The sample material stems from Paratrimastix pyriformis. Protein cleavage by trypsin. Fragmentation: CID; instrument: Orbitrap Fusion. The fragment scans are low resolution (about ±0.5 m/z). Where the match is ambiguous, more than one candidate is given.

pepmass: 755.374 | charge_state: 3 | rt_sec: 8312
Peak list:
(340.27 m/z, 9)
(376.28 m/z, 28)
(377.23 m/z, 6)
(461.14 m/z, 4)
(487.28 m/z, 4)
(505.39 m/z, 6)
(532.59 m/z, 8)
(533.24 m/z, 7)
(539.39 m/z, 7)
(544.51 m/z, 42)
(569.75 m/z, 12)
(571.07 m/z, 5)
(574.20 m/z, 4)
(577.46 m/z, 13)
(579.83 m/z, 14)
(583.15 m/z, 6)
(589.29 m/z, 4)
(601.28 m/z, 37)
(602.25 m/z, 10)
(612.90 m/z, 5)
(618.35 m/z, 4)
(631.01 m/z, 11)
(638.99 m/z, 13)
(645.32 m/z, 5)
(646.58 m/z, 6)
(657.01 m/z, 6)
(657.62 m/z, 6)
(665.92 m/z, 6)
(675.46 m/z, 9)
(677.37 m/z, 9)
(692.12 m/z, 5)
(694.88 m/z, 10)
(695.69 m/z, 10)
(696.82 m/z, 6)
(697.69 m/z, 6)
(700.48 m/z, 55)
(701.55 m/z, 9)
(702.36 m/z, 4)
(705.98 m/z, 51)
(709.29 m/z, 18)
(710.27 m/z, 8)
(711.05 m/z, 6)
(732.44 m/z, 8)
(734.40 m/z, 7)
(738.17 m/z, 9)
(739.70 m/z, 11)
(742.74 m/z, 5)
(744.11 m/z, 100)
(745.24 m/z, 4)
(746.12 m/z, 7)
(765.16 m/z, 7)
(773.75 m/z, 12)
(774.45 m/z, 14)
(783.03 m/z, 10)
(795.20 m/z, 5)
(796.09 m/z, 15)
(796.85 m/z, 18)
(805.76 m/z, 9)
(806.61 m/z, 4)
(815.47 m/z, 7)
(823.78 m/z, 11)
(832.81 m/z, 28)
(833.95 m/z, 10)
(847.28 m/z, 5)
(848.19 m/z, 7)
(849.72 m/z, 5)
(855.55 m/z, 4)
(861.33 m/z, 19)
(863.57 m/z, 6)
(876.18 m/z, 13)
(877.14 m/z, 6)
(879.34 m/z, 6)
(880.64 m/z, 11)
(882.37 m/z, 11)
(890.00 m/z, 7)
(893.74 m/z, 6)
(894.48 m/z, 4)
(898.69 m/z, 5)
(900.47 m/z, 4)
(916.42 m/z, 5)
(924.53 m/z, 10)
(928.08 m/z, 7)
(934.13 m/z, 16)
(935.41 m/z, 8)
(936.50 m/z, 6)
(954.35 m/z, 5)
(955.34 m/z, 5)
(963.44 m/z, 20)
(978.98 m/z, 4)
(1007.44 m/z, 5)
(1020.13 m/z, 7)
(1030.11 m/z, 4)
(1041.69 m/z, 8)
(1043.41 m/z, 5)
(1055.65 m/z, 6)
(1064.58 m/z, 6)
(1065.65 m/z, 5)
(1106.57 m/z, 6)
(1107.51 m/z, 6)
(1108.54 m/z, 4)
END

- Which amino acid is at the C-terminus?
  Histidine (H)

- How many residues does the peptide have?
  20 amino acid residues.

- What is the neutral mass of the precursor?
  That works out to 2263.100 Da: (m/z − 1.00728) × 3.

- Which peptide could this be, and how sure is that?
  (tmt)-EELVDTNGAGDSFVGGFLAH
How sure: 99%

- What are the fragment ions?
  340.27 = y3, 487.28 = y4, 1106.57 = y11, 815.47 = b5, 709.29 = b12^2+, 861.33 = b15^2+, 963.44 = b17^2+, 544.51 = y5 or b8^2+, 601.28 = y6 or b3, 700.48 = y7 or b4, 783.03 = y16^2+ or b13^2+, 832.81 = b14^2+ or y17^2+

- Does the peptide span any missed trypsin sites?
  It has none.

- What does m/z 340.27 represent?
  For m/z 340.27, the assignment is y3: the last 3 residues (LAH), charge 1+.